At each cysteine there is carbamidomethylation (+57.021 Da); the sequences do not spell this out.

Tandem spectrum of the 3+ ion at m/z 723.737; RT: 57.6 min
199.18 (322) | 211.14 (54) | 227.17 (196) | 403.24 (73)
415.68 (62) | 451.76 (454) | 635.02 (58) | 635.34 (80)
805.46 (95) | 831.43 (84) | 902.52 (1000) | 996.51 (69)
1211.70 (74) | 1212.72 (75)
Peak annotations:
y7: 805.46
y7++: 403.24
y8 +P: 902.52
y8++: 451.76
y11 +PIV: 1211.70
b2 +II: 227.17
a2: 199.18
internal PI: 211.14
Rank 1: IIEAVETDSPIVPPLSHVPR [60%]

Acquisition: The sample was obtained from Amycolatopsis mediterranei S699. Conditions of this sample: material: cells. Protease for the digest: trypsin. Which instrument? Q Exactive.